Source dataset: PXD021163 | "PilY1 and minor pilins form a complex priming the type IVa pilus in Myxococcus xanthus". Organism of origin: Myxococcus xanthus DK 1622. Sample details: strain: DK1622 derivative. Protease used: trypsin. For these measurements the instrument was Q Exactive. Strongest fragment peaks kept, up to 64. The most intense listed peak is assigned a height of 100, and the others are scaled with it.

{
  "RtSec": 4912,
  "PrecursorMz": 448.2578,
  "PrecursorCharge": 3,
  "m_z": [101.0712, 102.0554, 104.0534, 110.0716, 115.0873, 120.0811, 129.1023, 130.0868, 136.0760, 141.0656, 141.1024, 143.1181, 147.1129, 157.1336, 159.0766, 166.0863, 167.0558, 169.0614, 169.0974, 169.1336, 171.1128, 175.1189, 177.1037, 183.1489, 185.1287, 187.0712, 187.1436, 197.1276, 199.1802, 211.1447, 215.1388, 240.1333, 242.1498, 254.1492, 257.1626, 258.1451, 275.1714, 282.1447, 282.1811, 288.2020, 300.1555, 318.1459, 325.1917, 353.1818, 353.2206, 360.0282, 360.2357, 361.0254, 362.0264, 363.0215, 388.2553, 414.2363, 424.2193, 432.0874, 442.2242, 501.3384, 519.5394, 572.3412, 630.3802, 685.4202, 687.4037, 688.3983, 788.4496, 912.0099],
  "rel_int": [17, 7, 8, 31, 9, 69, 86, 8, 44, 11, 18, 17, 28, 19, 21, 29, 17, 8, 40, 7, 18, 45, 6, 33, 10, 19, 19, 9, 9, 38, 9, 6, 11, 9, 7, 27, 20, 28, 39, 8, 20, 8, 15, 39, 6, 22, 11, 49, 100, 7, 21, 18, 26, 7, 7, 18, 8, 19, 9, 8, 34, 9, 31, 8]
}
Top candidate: EGLAALTGELLQK
Confidence: 0.99
Alternative assignments: -
Error: +0.9 ppm
Intensity explained: 36%
Cleavages seen: 9 of 12
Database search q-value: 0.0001
Source protein: Peptidase, M16 (Pitrilysin) family (MXAN_0792, Q1DE68)
Residues: 87-99
Species: Myxococcus xanthus
Neutral mass: 1341.752 Da
Order taken from the database: E1-G2, A4-L6
Ion assignments: immonium Q (101.0712); a1 (102.0554); y1-H2O (129.1023); y1-NH3 (130.0868); y1 (147.1129); a2 (159.0766); b2-H2O (169.0614); b2 (187.0712); int GLA (242.1498); y2-H2O (257.1626); y2-NH3 (258.1451); y2 (275.1714); b3-H2O (282.1447); b3 (300.1555); b4-H2O (353.1818); y3 (388.2553); b5-H2O (424.2193); y4 (501.3384); y5 (630.3802); y6 (687.4037); y7 (788.4496)